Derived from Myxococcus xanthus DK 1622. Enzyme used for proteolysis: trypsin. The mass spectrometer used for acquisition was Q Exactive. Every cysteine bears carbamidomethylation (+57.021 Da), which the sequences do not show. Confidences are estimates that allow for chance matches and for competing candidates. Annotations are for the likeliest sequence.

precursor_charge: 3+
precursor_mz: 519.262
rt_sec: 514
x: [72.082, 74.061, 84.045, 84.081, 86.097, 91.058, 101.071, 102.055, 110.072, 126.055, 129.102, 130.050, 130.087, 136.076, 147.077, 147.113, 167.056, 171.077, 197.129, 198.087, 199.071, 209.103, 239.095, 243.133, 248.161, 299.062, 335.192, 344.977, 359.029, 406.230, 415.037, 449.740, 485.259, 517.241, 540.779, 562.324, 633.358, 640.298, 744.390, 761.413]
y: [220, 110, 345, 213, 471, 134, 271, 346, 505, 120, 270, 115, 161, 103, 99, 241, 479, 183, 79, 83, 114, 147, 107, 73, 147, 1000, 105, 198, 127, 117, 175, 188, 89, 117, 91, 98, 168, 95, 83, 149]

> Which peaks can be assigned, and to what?
147.113: y1 | 74.061: y1^2 | 248.161: y2 | 335.192: y3 | 406.230: y4 | 562.324: y6 | 633.358: y7 | 761.413: y8 | 449.740: y9^2 | 485.259: y10^2 | 129.102: y1-18 | 130.087: y1-17 | 744.390: y8-17 | 540.779: y11-18^2 | 198.087: b2-18 | 199.071: b2-17 | 640.298: b6-18 | 517.241: b10-18^2 | 101.071: a1 | 209.103: int AH | 243.133: int EL | 72.082: imm. V | 84.045: imm. E-18 | 84.081: imm. K-17 | 86.097: imm. L/I | 102.055: imm. E | 110.072: imm. H

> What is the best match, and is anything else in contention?
QSELEAHQAGVASTK
ID confidence: 99%

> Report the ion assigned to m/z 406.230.
That peak, m/z 406.230, is y4: the last 4 residues (ASTK), charge 1+.

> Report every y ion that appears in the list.
y1, y2, y3, y4, y6, y7, y8, y9 and y10.